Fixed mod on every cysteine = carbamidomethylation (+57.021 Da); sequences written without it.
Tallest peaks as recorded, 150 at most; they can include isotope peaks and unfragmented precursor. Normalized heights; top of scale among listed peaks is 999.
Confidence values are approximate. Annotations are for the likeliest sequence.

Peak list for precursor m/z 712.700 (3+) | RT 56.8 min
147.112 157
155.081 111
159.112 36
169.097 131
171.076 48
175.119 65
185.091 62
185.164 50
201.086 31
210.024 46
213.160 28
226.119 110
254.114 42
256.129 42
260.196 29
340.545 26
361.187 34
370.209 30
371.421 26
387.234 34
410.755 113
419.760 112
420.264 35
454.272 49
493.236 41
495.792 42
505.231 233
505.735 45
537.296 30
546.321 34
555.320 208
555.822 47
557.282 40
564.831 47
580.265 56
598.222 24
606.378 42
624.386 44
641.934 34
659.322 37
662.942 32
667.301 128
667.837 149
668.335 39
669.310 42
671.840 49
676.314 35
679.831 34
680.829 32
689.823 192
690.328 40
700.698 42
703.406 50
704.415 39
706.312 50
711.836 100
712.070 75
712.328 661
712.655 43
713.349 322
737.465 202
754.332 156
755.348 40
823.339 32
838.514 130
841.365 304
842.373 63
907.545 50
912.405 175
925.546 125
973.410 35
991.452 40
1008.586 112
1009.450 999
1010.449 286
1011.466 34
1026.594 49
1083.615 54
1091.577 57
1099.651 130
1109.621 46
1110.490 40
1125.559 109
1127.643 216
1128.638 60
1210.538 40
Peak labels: 1009.450 y11, 841.365 y9, 1010.449 y11 iso1, 505.231 y11++, 1127.643 b11, 555.320 b11-H2O++, 737.465 b7, 912.405 y10, 754.332 y8, 169.097 int PA, 838.514 b8, 1099.651 a11, 667.301 y7, 925.546 b9, 410.755 b8-H2O++, 1008.586 b10-H2O, 419.760 b8++, 155.081 int GP, 175.119 y1, 842.373 y9 iso1, 185.091 int PS, 1128.638 b11 iso1, 580.265 y6, 454.272 b9-H2O++, 1026.594 b10, 555.822 b11-H2O++ iso1, 1109.621 b11-H2O, 505.735 y11++ iso1, 624.386 b6, 256.129 int PAS, 606.378 b6-H2O, 493.236 y5, 420.264 b8++ iso1
Call: RLLGPSLTSTTPASSSSGSSSR
Reliability: 0.99
Modifications: none
Elemental formula: C86H150N28O35
Explained intensity: 56%
From protein: Smoothelin (SMTN, P53814)
Residues: 363-384
Organism: Homo sapiens
Residues the ladder does not order: R1-S6, G18-S21

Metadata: Derived from Homo sapiens. The experiment used HCD for fragmentation.